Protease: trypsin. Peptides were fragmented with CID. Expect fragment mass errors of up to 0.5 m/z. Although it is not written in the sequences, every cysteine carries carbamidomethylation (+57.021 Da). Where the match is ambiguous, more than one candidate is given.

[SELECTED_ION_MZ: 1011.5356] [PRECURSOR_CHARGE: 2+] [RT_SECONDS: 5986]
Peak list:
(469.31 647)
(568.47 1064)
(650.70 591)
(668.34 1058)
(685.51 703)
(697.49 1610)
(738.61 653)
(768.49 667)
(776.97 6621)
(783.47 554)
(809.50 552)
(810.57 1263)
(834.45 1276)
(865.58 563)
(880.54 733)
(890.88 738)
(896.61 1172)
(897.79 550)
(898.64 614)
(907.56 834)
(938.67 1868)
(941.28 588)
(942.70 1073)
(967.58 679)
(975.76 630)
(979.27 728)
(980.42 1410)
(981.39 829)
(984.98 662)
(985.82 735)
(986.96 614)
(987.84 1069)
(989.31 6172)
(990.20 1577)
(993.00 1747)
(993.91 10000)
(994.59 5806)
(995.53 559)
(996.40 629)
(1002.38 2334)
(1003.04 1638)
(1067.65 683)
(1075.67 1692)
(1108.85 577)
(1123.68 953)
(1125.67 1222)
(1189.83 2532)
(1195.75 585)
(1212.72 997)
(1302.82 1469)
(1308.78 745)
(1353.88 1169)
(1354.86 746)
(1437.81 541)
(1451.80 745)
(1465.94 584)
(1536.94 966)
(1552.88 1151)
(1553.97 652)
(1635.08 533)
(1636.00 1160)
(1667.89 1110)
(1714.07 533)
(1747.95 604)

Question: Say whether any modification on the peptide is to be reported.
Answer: Yes. Present: a heavy SILAC label on R17.

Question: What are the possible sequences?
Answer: QIIDSYLNHQIEVVANR[Label:13C(6)15N(4)], near certain

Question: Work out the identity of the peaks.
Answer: 776.97 = y(13)++; 1189.83 = y(10); 1002.38 = precursor-H2O++; 938.67 = y(8); 1075.67 = y(9); 697.49 = y(6); 1302.82 = y(11); 834.45 = y(14)++; 810.57 = y(7); 1636.00 = b(14)-NH3; 1552.88 = y(13); 1667.89 = y(14); 568.47 = y(5); 1212.72 = b(10); 1536.94 = b(13)-NH3; 1308.78 = b(11)-NH3; 1067.65 = b(9)-NH3; 469.31 = y(4); 1195.75 = b(10)-NH3; 1465.94 = y(12); 1437.81 = b(12)-NH3; 1635.08 = b(14)-H2O

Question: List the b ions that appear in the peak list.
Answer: b10.

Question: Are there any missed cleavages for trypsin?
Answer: The peptide contains none.

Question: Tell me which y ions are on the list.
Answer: y4, y5, y6, y7, y8, y9, y10, y11, y12, y13 and y14.

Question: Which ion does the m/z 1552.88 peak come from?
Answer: The m/z 1552.88 peak is y(13), meaning the last 13 residues (SYLNHQIEVVANR), charge 1+.